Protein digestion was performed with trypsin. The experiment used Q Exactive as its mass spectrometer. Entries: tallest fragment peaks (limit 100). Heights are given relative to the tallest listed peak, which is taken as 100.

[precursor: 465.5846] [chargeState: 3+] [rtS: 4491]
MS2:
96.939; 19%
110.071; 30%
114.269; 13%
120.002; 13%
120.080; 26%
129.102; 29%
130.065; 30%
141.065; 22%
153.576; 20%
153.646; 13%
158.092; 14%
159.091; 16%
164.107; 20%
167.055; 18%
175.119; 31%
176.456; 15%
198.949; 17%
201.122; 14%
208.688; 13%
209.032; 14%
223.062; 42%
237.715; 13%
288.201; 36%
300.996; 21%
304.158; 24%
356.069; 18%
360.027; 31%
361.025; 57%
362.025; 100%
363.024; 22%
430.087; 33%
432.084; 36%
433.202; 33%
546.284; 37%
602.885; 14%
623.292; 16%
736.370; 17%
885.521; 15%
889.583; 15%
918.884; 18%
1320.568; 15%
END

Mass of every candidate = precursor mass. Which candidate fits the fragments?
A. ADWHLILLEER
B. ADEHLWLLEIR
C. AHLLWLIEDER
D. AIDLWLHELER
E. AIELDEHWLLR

Choice A, ADWHLILLEER.

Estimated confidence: 99%
Peak assignments:
ion	m/z
imm H	110.07
y1-NH3+	158.09
imm W	159.09
y1+	175.12
y2+	304.16
y3+	433.20
y4+	546.28
b5+	623.29
b6+	736.37
y7+	885.52